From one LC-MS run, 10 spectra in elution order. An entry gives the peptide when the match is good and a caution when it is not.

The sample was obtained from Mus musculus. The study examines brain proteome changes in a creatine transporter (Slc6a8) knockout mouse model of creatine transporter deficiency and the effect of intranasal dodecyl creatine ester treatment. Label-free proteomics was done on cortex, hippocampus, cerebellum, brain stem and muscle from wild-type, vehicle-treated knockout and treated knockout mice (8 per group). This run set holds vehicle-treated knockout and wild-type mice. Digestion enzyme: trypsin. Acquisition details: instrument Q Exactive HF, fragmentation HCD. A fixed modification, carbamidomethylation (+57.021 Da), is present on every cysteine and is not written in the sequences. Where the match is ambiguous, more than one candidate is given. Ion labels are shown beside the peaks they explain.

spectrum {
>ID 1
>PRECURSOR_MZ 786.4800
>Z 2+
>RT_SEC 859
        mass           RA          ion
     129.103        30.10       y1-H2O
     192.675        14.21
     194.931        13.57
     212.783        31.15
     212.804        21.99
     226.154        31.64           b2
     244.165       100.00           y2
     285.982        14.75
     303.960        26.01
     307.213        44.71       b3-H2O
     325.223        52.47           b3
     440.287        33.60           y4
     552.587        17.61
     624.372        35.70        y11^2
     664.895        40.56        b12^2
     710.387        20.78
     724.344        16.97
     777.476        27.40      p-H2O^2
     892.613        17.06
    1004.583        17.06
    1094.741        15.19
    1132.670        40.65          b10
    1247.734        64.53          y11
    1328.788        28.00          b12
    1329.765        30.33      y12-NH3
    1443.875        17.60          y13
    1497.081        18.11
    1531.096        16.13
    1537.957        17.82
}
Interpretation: KPVPEEKKPVPVPK (0.90)
Species: Mus musculus
Order taken from the database: P4-V10, P11-V12, P13-K14

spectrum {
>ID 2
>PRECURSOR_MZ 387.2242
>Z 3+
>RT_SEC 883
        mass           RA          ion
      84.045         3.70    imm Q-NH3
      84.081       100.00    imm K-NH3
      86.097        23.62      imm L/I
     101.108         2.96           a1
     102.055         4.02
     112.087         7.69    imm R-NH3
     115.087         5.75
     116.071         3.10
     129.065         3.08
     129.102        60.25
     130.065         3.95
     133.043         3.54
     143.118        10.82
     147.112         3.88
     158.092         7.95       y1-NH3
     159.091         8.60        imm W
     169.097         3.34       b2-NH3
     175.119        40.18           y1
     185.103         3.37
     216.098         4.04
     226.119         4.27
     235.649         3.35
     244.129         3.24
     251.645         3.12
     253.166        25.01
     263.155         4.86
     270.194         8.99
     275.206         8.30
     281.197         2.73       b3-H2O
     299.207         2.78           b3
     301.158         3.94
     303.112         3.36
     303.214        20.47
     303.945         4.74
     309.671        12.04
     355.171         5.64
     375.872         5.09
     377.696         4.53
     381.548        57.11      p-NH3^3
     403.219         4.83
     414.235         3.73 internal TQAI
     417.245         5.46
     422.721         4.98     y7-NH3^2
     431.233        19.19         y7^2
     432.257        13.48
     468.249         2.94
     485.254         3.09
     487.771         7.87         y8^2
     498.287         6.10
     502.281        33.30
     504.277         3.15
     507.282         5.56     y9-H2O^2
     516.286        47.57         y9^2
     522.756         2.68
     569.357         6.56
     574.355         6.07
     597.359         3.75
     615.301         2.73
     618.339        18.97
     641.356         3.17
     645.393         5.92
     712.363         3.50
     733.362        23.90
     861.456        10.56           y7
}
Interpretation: KGLSTQAIWR (0.85)
Species: Mus musculus
Order taken from the database: S4-W9

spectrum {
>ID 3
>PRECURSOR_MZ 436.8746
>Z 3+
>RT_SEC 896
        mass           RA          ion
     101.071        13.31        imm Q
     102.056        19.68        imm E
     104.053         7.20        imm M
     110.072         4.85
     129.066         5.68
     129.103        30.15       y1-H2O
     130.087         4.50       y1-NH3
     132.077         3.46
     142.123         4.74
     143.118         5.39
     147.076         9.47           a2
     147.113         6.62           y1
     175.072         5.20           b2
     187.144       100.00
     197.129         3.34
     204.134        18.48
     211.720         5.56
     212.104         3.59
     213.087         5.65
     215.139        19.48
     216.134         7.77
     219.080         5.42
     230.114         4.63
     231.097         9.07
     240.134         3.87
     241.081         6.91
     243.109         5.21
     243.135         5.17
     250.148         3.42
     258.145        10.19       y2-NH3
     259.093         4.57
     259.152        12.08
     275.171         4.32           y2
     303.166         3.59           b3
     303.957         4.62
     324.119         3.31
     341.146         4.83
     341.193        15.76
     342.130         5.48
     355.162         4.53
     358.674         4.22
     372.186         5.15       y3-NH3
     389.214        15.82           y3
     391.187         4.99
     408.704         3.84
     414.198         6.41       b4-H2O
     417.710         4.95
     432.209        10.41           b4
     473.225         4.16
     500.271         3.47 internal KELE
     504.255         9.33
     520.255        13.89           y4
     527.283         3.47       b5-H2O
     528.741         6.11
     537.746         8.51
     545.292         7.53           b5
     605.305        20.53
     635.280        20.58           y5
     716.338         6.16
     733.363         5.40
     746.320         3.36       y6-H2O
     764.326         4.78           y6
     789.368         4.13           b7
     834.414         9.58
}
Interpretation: SSKELEDMNQK (0.99)
Species: Mus musculus
Order taken from the database: none

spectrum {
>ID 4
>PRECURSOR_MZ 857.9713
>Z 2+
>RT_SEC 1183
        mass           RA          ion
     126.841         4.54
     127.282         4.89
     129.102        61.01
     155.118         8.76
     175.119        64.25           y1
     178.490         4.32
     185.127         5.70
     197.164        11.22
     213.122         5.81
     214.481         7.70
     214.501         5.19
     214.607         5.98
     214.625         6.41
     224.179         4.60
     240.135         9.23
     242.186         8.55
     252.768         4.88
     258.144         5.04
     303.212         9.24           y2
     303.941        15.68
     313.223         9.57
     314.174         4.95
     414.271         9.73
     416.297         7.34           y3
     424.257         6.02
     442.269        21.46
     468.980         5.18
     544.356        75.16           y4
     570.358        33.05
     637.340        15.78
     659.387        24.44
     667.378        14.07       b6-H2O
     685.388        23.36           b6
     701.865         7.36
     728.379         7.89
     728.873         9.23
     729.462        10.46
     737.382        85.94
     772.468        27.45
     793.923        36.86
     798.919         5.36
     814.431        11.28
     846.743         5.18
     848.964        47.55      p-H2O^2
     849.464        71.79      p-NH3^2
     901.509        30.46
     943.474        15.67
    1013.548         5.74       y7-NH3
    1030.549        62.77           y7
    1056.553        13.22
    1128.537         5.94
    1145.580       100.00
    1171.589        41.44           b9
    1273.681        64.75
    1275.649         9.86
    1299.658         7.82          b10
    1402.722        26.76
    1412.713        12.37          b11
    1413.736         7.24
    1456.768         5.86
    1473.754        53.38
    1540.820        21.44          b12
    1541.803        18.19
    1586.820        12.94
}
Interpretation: HHTVLPYHWQIKR (0.35)

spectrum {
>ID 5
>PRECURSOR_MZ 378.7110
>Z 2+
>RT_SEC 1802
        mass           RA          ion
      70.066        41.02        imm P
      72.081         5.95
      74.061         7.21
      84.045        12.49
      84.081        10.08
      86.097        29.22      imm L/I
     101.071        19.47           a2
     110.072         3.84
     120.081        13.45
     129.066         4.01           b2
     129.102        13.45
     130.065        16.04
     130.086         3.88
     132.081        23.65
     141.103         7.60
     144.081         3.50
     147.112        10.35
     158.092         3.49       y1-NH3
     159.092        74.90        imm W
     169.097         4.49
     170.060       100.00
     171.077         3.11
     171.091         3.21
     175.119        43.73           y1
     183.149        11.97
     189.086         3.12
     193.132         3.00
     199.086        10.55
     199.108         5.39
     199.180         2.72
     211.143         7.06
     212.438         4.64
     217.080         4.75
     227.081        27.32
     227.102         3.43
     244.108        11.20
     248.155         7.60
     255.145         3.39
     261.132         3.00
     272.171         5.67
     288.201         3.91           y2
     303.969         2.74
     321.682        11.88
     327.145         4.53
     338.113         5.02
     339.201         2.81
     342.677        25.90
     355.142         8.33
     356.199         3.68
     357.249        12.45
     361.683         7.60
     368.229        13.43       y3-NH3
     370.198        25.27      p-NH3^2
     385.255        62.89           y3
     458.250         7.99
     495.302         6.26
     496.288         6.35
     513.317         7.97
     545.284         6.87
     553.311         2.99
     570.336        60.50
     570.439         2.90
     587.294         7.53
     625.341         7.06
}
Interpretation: GAWGPLR (0.75)

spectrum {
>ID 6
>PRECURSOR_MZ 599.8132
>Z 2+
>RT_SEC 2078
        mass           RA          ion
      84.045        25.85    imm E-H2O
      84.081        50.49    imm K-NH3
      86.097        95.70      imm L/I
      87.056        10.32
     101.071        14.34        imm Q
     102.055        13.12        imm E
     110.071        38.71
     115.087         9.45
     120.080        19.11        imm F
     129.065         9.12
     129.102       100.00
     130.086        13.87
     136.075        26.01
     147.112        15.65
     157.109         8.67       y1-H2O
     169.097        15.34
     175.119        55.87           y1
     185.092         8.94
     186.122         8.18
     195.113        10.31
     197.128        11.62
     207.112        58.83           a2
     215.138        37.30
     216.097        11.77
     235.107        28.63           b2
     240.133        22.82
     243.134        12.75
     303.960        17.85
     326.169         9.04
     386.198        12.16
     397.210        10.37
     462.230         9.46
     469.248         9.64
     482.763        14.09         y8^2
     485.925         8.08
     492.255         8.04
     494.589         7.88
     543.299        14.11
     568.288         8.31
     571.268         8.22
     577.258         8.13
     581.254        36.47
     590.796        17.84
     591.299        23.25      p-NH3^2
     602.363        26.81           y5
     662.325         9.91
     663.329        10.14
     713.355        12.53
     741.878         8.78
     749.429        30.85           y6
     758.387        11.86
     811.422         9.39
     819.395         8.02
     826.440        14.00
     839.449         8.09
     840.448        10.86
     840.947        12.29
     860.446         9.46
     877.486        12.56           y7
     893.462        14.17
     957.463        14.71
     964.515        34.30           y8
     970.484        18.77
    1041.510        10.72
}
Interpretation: SFSQFGKLER (0.99)
Species: Mus musculus
Order taken from the database: S1-F2, G6-E9

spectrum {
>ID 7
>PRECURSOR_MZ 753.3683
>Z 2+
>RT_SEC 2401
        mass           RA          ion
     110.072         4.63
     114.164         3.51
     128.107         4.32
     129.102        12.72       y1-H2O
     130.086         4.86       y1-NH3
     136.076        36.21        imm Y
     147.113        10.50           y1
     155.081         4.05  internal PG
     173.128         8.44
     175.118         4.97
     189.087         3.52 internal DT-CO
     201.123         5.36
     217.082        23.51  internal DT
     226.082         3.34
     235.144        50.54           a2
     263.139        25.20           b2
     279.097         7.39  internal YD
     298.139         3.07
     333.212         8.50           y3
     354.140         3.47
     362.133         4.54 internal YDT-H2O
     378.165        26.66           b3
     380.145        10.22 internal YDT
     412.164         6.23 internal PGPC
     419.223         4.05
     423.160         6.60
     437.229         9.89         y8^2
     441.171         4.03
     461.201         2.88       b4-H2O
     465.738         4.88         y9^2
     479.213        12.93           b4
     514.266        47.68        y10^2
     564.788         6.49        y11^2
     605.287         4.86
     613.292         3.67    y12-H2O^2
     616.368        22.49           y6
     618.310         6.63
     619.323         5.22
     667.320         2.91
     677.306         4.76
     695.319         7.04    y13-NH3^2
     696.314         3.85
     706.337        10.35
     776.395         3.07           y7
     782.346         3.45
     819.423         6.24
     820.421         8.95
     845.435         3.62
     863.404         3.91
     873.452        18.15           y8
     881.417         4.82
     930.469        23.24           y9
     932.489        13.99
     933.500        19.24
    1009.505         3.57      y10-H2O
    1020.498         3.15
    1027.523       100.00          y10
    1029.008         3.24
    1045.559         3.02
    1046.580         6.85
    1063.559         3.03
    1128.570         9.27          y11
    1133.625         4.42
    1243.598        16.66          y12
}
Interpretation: VYDTPGPCPSVSVK (0.99)
Species: Mus musculus
Order taken from the database: V1-Y2, P9-V11, S12-V13

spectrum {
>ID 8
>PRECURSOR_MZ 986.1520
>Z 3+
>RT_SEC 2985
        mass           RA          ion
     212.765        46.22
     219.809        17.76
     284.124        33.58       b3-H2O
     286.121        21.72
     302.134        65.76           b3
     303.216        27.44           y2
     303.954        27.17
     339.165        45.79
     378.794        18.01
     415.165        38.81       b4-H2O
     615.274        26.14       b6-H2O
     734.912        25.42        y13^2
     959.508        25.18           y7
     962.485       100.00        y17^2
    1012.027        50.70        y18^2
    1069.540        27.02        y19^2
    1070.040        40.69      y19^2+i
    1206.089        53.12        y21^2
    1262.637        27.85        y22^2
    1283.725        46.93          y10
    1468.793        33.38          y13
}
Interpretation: ETAMLSWDVPENDGGAPVKNYHIEKR (0.90)
Species: Mus musculus
Order taken from the database: E1-A3, S6-W7, P10-D13, G14-A16, P17-K19, N20-E24, K25-R26

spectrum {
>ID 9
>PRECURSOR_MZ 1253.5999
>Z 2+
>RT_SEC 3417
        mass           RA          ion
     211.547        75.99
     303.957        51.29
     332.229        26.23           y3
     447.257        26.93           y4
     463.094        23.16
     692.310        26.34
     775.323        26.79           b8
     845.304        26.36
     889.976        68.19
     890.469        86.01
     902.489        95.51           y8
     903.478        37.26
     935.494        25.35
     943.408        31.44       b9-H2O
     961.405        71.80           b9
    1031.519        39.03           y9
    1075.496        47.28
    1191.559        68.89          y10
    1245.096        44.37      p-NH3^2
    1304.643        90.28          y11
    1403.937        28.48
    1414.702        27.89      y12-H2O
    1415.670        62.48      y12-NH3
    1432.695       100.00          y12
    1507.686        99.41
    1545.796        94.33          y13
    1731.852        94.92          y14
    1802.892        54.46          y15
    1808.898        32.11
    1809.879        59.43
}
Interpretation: IGGSEEMAWLQICEPTEKDKGK (0.90)
Species: Mus musculus
Order taken from the database: I1-M7, P15-K18, K20-K22

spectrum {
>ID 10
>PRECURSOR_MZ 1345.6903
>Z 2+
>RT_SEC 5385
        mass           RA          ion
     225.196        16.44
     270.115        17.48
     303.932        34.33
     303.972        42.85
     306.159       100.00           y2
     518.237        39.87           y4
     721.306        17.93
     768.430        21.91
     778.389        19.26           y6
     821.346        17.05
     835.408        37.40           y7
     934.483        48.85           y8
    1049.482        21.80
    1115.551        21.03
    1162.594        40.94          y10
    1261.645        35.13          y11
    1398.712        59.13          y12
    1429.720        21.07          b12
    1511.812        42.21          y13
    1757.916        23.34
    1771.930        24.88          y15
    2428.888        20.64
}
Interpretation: VYGIENQDFLLHVLDVGFLPDMR (0.90)
Species: Mus musculus
Order taken from the database: V1-D8, F9-L10, L14-D15, F18-L19, P20-D21, M22-R23